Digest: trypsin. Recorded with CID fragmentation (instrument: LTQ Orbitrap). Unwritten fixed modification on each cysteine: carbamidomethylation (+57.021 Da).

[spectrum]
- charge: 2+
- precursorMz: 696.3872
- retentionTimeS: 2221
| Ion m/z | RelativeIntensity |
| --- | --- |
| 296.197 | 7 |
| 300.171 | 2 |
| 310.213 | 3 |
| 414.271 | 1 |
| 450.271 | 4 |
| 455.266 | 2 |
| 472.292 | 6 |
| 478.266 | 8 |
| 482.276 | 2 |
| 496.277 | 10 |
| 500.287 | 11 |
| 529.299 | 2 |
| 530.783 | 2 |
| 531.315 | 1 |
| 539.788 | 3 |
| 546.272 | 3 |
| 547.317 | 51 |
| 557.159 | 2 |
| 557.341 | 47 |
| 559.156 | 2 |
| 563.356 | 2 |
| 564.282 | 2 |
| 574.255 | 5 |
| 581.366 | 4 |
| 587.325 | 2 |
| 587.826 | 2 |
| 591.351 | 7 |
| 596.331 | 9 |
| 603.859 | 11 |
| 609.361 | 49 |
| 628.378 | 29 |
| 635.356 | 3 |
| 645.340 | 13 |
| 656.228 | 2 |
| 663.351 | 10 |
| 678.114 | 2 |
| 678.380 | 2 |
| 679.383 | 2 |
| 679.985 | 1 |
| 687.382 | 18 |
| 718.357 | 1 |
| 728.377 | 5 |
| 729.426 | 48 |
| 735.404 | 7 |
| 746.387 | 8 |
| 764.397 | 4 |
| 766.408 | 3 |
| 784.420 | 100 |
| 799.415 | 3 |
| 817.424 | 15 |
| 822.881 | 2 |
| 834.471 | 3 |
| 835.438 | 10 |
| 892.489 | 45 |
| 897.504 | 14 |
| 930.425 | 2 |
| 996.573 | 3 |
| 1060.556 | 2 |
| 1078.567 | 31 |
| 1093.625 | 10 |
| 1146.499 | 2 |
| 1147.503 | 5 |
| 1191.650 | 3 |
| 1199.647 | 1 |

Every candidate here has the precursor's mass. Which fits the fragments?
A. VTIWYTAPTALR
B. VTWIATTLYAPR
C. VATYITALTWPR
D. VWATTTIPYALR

A: VTIWYTAPTALR.

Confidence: almost certain, 99%
Peaks accounted for: 729.43 -> y7, 557.34 -> y5, 892.49 -> y8, 1078.57 -> y9, 628.38 -> y6, 687.38 -> p-H2O 2+, 817.42 -> b7-H2O, 645.34 -> b5-H2O, 500.29 -> b4, 663.35 -> b5, 835.44 -> b7, 596.33 -> y10 2+, 746.39 -> b6-H2O, 296.20 -> b3-H2O, 472.29 -> a4, 764.40 -> b6, 1191.65 -> y10, 635.36 -> a5, 539.79 -> y9 2+, 482.28 -> b4-H2O, 564.28 -> int(TIWY), 587.83 -> y10-H2O 2+ 13C, 300.17 -> int(IW), 587.33 -> y10-H2O 2+, 1060.56 -> y9-H2O, 530.78 -> y9-H2O 2+, 1199.65 -> b11-H2O